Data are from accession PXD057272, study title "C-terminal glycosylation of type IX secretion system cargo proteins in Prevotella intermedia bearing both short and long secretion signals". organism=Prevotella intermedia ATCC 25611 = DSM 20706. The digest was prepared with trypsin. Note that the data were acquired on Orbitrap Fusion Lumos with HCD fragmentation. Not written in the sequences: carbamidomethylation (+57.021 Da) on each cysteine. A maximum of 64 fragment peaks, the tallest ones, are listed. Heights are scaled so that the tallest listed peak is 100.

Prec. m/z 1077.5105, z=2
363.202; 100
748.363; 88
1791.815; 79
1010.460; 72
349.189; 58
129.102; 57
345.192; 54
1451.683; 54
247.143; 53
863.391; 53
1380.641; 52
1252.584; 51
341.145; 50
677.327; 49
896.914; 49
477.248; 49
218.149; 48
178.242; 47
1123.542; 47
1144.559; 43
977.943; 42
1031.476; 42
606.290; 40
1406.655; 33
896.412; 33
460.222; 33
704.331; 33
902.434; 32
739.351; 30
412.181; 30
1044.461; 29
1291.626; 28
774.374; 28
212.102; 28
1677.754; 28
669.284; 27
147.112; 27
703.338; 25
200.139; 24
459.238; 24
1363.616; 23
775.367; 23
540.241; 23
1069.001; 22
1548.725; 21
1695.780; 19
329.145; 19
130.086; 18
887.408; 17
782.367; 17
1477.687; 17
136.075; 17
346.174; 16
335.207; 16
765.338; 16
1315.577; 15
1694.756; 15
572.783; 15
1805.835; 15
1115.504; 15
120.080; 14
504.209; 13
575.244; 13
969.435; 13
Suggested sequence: KAYPNEAQELFN(deam)AAEQMAK - secure, 99%
Modifications: deamidation on N12
Formula: C94H144N24O32S
Theoretical neutral mass: 2153.0099 Da
Precursor error: -1.6 ppm
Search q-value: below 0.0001
What each peak is: imm. F 120.080 | y1-H2O 129.102 | y1-NH3 130.086 | imm. Y 136.075 | y1 147.112 | b2 200.139 | int. PN 212.102 | y2 218.149 | int. EAQ 329.145 | a3 335.207 | int. PNE 341.145 | b3-H2O 345.192 | b3-NH3 346.174 | y3 349.189 | b3 363.202 | int. PNEA 412.181 | y4-H2O 459.238 | y4-NH3 460.222 | y4 477.248 | int. YPNE 504.209 | int. PNEAQ 540.241 | b10²⁺ 572.783 | y5 606.290 | int. PNEAQE 669.284 | y6 677.327 | b6 703.338 | b13²⁺ 739.351 | y7 748.363 | b7 774.374 | y8 863.391 | y16-H2O²⁺ 887.408 | y16²⁺ 896.412 | y16²⁺ 13C 896.914 | b8 902.434 | y17-NH3²⁺ 969.435 | y17²⁺ 977.943 | y9 1010.460 | b9 1031.476 | prec-NH3²⁺ 1069.001 | y10 1123.542 | b10 1144.559 | y11 1252.584 | b11 1291.626 | y12-NH3 1363.616 | y12 1380.641 | b12 1406.655 | y13 1451.683 | b13 1477.687 | b14 1548.725 | y15 1694.756 | y16 1791.815 | b16 1805.835